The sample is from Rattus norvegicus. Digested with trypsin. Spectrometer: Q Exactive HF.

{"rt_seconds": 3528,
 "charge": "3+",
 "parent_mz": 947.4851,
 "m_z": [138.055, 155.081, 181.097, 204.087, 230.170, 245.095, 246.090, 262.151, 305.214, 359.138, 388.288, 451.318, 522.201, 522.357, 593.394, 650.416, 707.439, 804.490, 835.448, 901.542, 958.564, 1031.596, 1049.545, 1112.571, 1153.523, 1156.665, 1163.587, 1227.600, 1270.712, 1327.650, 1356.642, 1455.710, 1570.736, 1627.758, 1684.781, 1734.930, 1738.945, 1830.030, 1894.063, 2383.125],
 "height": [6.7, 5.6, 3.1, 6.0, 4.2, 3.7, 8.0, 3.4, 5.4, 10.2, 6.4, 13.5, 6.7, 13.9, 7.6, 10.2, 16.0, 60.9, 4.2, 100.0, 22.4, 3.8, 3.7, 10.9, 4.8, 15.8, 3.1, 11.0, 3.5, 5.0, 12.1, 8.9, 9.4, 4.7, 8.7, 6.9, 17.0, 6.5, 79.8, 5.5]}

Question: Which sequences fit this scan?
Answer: (ac)-AMNYSAK(tmtpro)DEVDGGPTGPPGGAAK(tmtpro)
How sure: firm, 99%

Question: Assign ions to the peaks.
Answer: 155.08 GP internal | 245.10 b2 | 246.09 MN internal | 305.21 tag ion | 359.14 b3 | 451.32 y1 | 522.20 b4 | 522.36 y2 | 593.39 y3 | 650.42 y4 | 707.44 y5 | 804.49 y6 | 901.54 y7 | 958.56 y8 | 1112.57 b7 | 1156.67 y10 | 1227.60 b8 | 1270.71 y12 | 1356.64 b9 | 1455.71 b10 | 1570.74 b11 | 1627.76 b12 | 1684.78 b13